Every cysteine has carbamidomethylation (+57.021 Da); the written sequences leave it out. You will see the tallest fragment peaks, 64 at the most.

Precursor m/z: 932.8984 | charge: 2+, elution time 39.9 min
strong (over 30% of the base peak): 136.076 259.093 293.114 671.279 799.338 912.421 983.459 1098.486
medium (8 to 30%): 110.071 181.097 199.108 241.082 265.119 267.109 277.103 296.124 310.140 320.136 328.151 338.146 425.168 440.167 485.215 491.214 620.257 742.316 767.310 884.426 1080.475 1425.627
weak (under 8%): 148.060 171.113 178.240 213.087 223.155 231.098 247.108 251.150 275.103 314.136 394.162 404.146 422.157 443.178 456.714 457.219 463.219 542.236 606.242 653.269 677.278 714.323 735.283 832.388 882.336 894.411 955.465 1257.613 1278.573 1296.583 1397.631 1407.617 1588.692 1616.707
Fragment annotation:
148.060: y1 +E
277.103: y2 +E
440.167: y3 +Y
767.310: y6 +PTE
882.336: y7 +D
267.109: b2 +HE
338.146: b3 +A
485.215: b4 +F
542.236: b5 +G
671.279: b6 +E
742.316: b7 +A
799.338: b8 +G
912.421: b9 +L
456.714: b9++
983.459: b10 +A
1098.486: b11 +D
1296.583: b13 +PT
1425.627: b14 +E
1588.692: b15 +Y
259.093: y2-H2O
422.157: y3-H2O
320.136: b3-H2O
653.269: b6-H2O
894.411: b9-H2O
1080.475: b11-H2O
1278.573: b13-H2O
1407.617: b14-H2O
457.219: a4
714.323: a7
884.426: a9
955.465: a10
1397.631: a14
171.113: internal-GL
181.097: internal-PT-H2O
199.108: internal-PT
213.087: internal-DP
231.098: internal-TE
265.119: internal-EY-CO
275.103: internal-EY-H2O
293.114: internal-EY
296.124: internal-DPT-H2O
310.140: internal-PTE-H2O
314.136: internal-DPT
328.151: internal-PTE
394.162: internal-TEY
443.178: internal-DPTE
491.214: internal-PTEY
620.257: internal-PTEYE
110.071: Imm-H
136.076: Imm-Y
Best hit: HEAFGEAGLADPTEYEE - 0.99
Chemical formula: C81H113N19O32
Calculated mass: 1863.7799 Da
Error: +1.3 ppm
Intensity explained: 89%
Backbone bonds with an ion: 14 of 16
Measured neutral mass: 1863.782 Da
Residues the ladder does not order: H1-E2, P12-T13

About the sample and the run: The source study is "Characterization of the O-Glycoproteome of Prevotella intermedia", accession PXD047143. The biological source of the sample is Prevotella intermedia ATCC 25611 = DSM 20706. Experimental condition: strain: ATCC 25611. Protease for the digest: trypsin. Instrument and fragmentation method: Orbitrap Fusion Lumos, HCD.